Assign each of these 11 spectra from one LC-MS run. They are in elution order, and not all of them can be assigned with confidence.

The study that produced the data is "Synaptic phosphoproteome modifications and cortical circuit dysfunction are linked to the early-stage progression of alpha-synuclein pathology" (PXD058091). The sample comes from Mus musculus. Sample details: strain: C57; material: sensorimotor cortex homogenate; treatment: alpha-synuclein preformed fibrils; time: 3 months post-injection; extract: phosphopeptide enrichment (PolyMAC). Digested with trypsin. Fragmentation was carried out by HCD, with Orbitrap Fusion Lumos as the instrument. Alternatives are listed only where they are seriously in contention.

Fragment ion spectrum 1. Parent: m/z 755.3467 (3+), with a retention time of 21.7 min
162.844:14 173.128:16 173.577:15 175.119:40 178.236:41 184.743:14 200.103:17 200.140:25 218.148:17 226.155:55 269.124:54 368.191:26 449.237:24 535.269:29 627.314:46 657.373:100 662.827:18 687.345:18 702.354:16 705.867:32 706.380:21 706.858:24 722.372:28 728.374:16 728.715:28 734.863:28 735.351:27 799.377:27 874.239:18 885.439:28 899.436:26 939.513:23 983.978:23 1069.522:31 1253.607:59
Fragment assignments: y1 +R at 175.119 | y3 +HH at 449.237 | y5 +HT at 687.345 | y7 +PT at 885.439 | y9 +PS at 1069.522 | y9²⁺ at 535.269 | y11 +PS at 1253.607 | y11²⁺ at 627.314 | y12²⁺ +A at 662.827 | y14²⁺ +GS at 734.863 | y15²⁺ +E at 799.377 | y17²⁺ +SL at 899.436 | b2 +AQ at 200.103 | b3-H3PO4 at 269.124 | b4-H3PO4 at 368.191
Peptide: AQS(ph)VSLEGSAPSPSPTHTHHR picked at isotope +1
Estimated confidence: very high, 98%
Alternative assignments: none close
Mods: phosphorylation on S3
Chemical formula: C91H144N31O35P
Monoisotopic mass: 2262.0179 Da
Source protein: RAS guanyl-releasing protein 2 (Rasgrp2, Q9QUG9)
Protein's organism: Mus musculus
Measured neutral mass: 2263.018 Da (M+1 peak)

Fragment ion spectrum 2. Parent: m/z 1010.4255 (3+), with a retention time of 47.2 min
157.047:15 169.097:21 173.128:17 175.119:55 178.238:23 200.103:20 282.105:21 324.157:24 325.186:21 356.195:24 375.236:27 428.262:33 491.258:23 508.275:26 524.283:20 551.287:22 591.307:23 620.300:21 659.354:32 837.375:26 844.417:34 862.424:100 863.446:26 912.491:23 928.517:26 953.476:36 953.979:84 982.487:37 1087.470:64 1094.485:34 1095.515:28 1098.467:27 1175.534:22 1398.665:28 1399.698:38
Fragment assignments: y1 +R at 175.119 | y3 +TV at 375.236 | y5 +SE at 591.307 | y8 +PSS at 862.424 | b4 at 491.258 | b6 +PA at 659.354 | b9 +PPE at 982.487 | y8-H2O at 844.417
Peptide: YKAQPAPPELNSESEDY(ph)S(ph)PSSSETVR picked at isotope +1
Estimated confidence: low, 45%
Alternative assignments: YKAQPAPPELNSES(ph)EDYS(ph)PSSSETVR picked at isotope +1 - very low, 20%; YKAQPAPPELNS(ph)ESEDYS(ph)PSSSETVR picked at isotope +1 - very low, 15%
Measured neutral mass: 3028.255 Da (M+1 peak)

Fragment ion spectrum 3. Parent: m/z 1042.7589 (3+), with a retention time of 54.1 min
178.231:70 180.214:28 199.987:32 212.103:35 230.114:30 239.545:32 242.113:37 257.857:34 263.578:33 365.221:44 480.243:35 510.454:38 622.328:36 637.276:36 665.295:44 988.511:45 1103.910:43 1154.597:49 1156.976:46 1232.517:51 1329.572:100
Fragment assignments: nothing assigned
Peptide: no confident match
Measured neutral mass: 3125.255 Da

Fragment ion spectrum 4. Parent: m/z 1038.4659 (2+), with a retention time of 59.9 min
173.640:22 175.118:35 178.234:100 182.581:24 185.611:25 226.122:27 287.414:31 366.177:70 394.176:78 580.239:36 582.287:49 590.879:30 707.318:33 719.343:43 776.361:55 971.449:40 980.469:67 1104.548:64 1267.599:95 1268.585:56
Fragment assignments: y6 at 582.287 | y7 +H at 719.343 | y8 +G at 776.361 | y11 +SLQ at 1104.548 | y12 +Y at 1267.599
Peptide: QNS(ph)VGEIYSLQGHGFGSSK picked at isotope +1
Estimated confidence: high, 85%
Alternative assignments: none close
Mods: phosphorylation on S3
Chemical formula: C86H132N25O33P
Monoisotopic mass: 2073.9157 Da
Source protein: Docking protein 6 (Dok6, Q2MHE5)
Protein's organism: Mus musculus
Measured neutral mass: 2074.917 Da (M+1 peak)

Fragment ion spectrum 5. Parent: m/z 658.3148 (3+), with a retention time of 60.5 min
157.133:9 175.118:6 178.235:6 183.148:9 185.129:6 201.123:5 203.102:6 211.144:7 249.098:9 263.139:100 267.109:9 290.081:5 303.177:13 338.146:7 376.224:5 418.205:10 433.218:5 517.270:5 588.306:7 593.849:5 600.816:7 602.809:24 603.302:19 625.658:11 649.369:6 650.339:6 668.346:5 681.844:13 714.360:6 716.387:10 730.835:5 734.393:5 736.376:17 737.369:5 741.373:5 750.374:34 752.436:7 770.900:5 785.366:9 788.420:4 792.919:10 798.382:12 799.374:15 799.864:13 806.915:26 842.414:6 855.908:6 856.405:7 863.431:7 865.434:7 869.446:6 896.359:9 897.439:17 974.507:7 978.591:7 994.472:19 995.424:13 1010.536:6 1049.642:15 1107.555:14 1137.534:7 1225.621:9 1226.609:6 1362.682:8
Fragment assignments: y2 +PF at 263.139 | y3 +L at 376.224 | y5 +HH at 650.339 | y7 +SQ at 865.434 | y7²⁺ at 433.218 | y14²⁺ at 788.420 | b8 at 896.359 | b9 +V at 995.424 | b13²⁺ at 730.835 | b14²⁺ +H at 799.374 | b15²⁺ +L at 855.908 | y11-NH3²⁺ at 602.809 | b8-H3PO4 at 798.382 | b9-H3PO4 at 897.439 | b10-H3PO4 at 1010.536 | b12-H3PO4 at 1225.621 | b13-H3PO4 at 1362.682 | b13-H3PO4²⁺ at 681.844 | b14-H3PO4²⁺ at 750.374 | b15-H3PO4²⁺ at 806.915 | a2 at 203.102 | precursor-H3PO4³⁺ at 625.658 | int(LP-CO) at 183.148 | int(LS) at 201.123 | int(LP) at 211.144 | b15²⁺ M+1 at 856.405
Peptide: TES(ph)PRTSGVLSQHHLPF
Estimated confidence: moderate, 70%
Alternative assignments: T(ph)ESPRTSGVLSQHHLPF - very low, 20%
Source protein: Dual specificity mitogen-activated protein kinase kinase 7 (Map2k7, Q8CE90)
Protein's organism: Mus musculus
Measured neutral mass: 1971.923 Da

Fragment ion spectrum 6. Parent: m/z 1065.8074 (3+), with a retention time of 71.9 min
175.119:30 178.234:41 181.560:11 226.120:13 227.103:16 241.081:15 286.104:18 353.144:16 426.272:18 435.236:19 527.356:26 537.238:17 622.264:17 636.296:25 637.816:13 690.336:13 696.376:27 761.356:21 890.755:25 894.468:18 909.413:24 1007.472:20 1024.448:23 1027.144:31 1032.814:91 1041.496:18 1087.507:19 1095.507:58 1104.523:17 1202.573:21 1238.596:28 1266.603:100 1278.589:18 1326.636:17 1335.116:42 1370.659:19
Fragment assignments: y1 +R at 175.119 | y5 at 636.296 | y8 +QME at 1024.448 | y19²⁺ at 1095.507 | y21²⁺ +TL at 1202.573 | y23²⁺ +GA at 1266.603 | y24²⁺ +H at 1335.116 | y25²⁺ +A at 1370.659 | y16-H2O²⁺ at 909.413 | y24-NH3²⁺ at 1326.636 | b3-H3PO4 at 286.104 | b7-H3PO4 at 622.264 | precursor-H3PO4³⁺ at 1032.814 | int(PE) at 227.103
Peptide: SS(ph)EAAHGATLPTRGPELSAQEQMEGMLC(cam)R picked at isotope +1
Estimated confidence: low, 50%
Alternative assignments: S(ph)SEAAHGATLPTRGPELSAQEQMEGMLC(cam)R picked at isotope +1 - low, 40%
Source protein: Spectrin beta chain (Sptbn2, Q68FG2)
Protein's organism: Mus musculus
Measured neutral mass: 3194.400 Da (M+1 peak)

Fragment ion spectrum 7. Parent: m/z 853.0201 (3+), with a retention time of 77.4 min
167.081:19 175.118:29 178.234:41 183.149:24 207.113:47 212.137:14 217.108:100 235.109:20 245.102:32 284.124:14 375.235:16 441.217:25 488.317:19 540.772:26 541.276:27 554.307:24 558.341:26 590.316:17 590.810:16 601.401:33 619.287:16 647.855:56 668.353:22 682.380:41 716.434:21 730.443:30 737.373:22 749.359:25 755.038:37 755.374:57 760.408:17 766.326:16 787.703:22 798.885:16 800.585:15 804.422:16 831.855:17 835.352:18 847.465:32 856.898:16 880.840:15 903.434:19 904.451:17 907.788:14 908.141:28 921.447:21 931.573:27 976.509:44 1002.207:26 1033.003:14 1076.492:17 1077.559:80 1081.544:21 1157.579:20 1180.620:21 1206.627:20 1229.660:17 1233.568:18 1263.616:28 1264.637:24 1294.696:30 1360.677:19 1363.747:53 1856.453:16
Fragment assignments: y1 +R at 175.118 | y3 +VT at 375.235 | y4 +L at 488.317 | y5 +L at 601.401 | y6 +D at 716.434 | y7 +M at 847.465 | y8 +E at 976.509 | y9 +T at 1077.559 | y11 +GE at 1263.616 | y12 +P at 1360.677 | b6 at 766.326 | b4-H3PO4 at 441.217 | b5-H3PO4 at 554.307 | b6-H3PO4 at 668.353 | b7-H3PO4 at 835.352 | int(PGE) at 284.124
Peptide: SRQS(ph)LNS(ph)PS(ph)PGETEMDLLVTR
Estimated confidence: low, 50%
Alternative assignments: S(ph)RQSLNS(ph)PS(ph)PGETEMDLLVTR - low, 45%
Measured neutral mass: 2556.038 Da

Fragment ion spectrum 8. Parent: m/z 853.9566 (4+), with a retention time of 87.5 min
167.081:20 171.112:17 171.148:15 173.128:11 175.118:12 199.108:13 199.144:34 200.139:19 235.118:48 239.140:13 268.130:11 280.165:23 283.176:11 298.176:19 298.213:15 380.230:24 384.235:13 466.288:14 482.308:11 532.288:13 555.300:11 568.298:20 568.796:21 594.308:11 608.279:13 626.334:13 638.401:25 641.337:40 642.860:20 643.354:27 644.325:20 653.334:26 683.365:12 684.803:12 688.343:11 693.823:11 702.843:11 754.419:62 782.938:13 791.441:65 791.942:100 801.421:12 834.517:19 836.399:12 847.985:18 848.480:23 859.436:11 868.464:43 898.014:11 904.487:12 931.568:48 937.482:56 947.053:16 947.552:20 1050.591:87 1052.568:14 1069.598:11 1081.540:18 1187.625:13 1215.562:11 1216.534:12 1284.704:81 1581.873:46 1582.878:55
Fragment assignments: y6 at 638.401 | y10 at 1050.591 | y12 +PH at 1284.704 | y12²⁺ at 642.860 | y15 +PSI at 1581.873 | y15²⁺ at 791.441 | y16²⁺ +I at 847.985 | y18²⁺ +VV at 947.053 | b3 +NIR at 384.235 | b5 +QE at 641.337 | b6 +I at 754.419 | b7 +N at 868.464 | y15-NH3²⁺ at 782.938 | b8-H2O at 937.482 | b10-H2O at 1215.562 | b10-NH3 at 1216.534 | b10-H3PO4²⁺ at 568.298 | b10-H2O²⁺ at 608.279 | a2 at 200.139 | int(GL) at 171.112 | int(VV-CO) at 171.148 | int(VV) at 199.144 | int(PH) at 235.118 | int(IPS-H2O) at 280.165 | int(IPS) at 298.176 | int(VVV) at 298.213 | int(PSIPH) at 532.288 | b10-H3PO4²⁺ M+1 at 568.796 | y15²⁺ M+1 at 791.942 | y16²⁺ M+1 at 848.480 | y18²⁺ M+1 at 947.552 | y15 M+1 at 1582.878
Peptide: NIRQEINSPT(ph)STVVVIPSIPHPSLN(deam)HGLLAK
Estimated confidence: high, 90%
Alternative assignments: none close
Mods: phosphorylation on T10 and deamidation on N25
Chemical formula: C148H247N42O48P
Monoisotopic mass: 3411.7916 Da
Precursor mass error: +1.7 ppm
Source protein: Neurobeachin (Nbea, Q9EPN1)
Protein's organism: Mus musculus
Measured neutral mass: 3411.797 Da

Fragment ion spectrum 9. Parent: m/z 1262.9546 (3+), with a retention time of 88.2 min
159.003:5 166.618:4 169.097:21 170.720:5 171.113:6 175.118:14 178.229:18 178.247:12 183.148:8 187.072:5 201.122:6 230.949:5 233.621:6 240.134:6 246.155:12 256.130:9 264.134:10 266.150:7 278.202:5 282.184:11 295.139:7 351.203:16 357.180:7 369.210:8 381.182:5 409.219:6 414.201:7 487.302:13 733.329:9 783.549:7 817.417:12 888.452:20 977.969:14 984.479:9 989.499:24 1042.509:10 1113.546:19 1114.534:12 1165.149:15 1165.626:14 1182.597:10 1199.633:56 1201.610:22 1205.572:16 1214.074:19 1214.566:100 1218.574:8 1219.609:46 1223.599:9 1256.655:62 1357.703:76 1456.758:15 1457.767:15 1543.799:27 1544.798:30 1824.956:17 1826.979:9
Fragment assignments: y1 +R at 175.118 | y2 +A at 246.155 | y4 +QI at 487.302 | y7 +NSE at 817.417 | y8 +A at 888.452 | y9 +T at 989.499 | y11 +PI at 1199.633 | y12 +G at 1256.655 | y13 +T at 1357.703 | y14 +V at 1456.758 | y15 +S at 1543.799 | y18 +PAL at 1824.956 | y11-NH3 at 1182.597 | b3-H2O at 256.130 | b5-H2O at 414.201 | int(PA) at 169.097 | int(LS) at 201.122 | int(APA) at 240.134 | int(PPA) at 266.150 | int(PALS) at 369.210 | y14 M+1 at 1457.767 | y15 M+1 at 1544.798
Peptide: TTAGTYSS(ph)PPPASYSTLQAPALSVTGPITANSEQIAR picked at isotope +1
Estimated confidence: very low, 30%
Alternative assignments: TTAGTYSSPPPASY(ph)STLQAPALSVTGPITANSEQIAR picked at isotope +1 - very low, 15%; TTAGTYS(ph)SPPPASYSTLQAPALSVTGPITANSEQIAR picked at isotope +1 - very low, 10%; TTAGTYSSPPPASYS(ph)TLQAPALSVTGPITANSEQIAR picked at isotope +1 - very low, 10%
Measured neutral mass: 3785.842 Da (M+1 peak)

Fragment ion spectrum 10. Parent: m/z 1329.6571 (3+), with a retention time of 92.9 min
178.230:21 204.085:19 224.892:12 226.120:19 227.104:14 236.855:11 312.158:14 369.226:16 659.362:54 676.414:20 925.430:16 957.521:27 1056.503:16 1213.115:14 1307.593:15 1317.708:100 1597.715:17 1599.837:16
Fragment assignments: y3 +PPR at 369.226 | y6 +PPL at 676.414 | y13 at 1317.708 | y13²⁺ at 659.362
Peptide: GFGPSILQNETYGAILSGS(ph)PPSSQSIPPSTTSAPPLPPR picked at isotope +1
Estimated confidence: very low, 20%
Alternative assignments: GFGPSILQNETY(ph)GAILSGSPPSSQSIPPSTTSAPPLPPR picked at isotope +1 - very low, 15%
Measured neutral mass: 3985.949 Da (M+1 peak)

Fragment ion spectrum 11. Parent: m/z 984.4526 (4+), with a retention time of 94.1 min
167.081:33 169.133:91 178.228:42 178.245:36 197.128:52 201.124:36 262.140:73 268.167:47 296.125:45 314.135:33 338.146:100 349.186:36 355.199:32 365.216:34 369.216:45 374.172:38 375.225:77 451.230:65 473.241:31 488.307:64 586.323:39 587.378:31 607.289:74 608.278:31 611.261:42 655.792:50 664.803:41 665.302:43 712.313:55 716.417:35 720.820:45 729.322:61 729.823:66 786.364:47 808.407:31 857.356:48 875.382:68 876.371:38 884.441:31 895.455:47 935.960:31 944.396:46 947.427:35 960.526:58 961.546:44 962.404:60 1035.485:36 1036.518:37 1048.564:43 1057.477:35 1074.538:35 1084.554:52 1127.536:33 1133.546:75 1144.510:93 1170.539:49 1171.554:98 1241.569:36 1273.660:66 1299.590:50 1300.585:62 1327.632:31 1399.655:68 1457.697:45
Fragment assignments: y2 +DK at 262.140 | y3 +I at 375.225 | y4 +I at 488.307 | y5 +V at 587.378 | y6 +E at 716.417 | y8 +PF at 960.526 | y11 +PES at 1273.660 | y18²⁺ at 1035.485 | y20²⁺ +PV at 1133.546 | b3 +AEH at 338.146 | b4 +I at 451.230 | b5 +C(cam) at 611.261 | b6 +T at 712.313 | b7 +Y at 875.382 | b8 +S at 962.404 | y13-H3PO4 at 1457.697 | y20-H3PO4²⁺ at 1084.554 | b7-H2O at 857.356 | b8-H2O at 944.396 | b9-H2O at 1057.477 | b10-H3PO4 at 1144.510 | b11-H3PO4 at 1241.569 | b12-H3PO4²⁺ at 664.803 | b13-H3PO4²⁺ at 729.322 | int(PV-CO) at 169.133 | int(PV) at 197.128 | int(SL) at 201.124 | int(PVA) at 268.167 | int(PSE-H2O) at 296.125 | int(PSE) at 314.135 | int(PVAS) at 355.199 | int(PFE) at 374.172 | int(PFEV) at 473.241 | int(PFEVI) at 586.323 | b12-H3PO4²⁺ M+1 at 665.302 | b13-H3PO4²⁺ M+1 at 729.823
Peptide: AEHIC(cam)TYSLS(ph)PSELPVASVEKDS(ph)PESPFEVIIDK picked at isotope +1
Estimated confidence: low, 50%
Alternative assignments: AEHIC(cam)TYSLS(ph)PSELPVASVEKDSPES(ph)PFEVIIDK picked at isotope +1 - very low, 35%
Source protein: Reticulon-3 (Rtn3, Q9ES97)
Protein's organism: Mus musculus
Measured neutral mass: 3933.781 Da (M+1 peak)